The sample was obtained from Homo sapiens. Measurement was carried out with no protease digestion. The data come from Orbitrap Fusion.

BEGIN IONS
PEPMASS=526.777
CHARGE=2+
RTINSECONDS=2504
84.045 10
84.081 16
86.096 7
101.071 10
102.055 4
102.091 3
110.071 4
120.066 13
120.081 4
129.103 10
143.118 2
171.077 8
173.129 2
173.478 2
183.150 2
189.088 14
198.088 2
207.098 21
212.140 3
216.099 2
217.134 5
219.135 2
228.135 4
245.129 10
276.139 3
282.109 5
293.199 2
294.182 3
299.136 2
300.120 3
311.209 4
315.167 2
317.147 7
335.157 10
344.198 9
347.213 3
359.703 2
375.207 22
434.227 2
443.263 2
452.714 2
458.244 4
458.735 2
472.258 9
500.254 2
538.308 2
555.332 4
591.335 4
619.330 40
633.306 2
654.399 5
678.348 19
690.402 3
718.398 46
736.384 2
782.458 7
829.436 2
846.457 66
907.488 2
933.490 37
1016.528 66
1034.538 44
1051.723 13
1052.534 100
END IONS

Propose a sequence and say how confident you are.
KM[+15.9949]VPFVQST
Certainty: secure
Other contenders: none found

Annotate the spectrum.
* 120.066 = y1+
* 207.098 = y2+
* 335.157 = y3+
* 434.227 = y4+
* 678.348 = y6+
* 276.139 = b2+
* 375.207 = b3+
* 472.258 = b4+
* 619.330 = b5+
* 718.398 = b6+
* 359.703 = b6++
* 846.457 = b7+
* 933.490 = b8+
* 102.055 = y1-H2O+
* 189.088 = y2-H2O+
* 317.147 = y3-H2O+
* 212.140 = b2-CH4SO+
* 311.209 = b3-CH4SO+
* 555.332 = b5-CH4SO+
* 654.399 = b6-CH4SO+
* 782.458 = b7-CH4SO+
* 829.436 = b7-NH3+
* 458.244 = b8-H2O++
* 458.735 = b8-NH3++
* 347.213 = a3+
* 591.335 = a5+
* 690.402 = a6+
* 198.088 = int QS-H2O
* 216.099 = int QS
* 217.134 = int PF-CO
* 228.135 = int VQ
* 245.129 = int PF
* 315.167 = int VQS
* 344.198 = int VPF
* 443.263 = int VPFV
* 84.045 = Q-NH3 immonium
* 84.081 = K-NH3 immonium
* 101.071 = Q immonium
* 120.081 = F immonium

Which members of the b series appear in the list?
b2, b3, b4, b5, b6, b7 and b8.

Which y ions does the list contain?
y1, y2, y3, y4 and y6.

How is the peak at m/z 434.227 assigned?
The signal at m/z 434.227 is annotated y4+: the last 4 residues (VQST), charge 1+.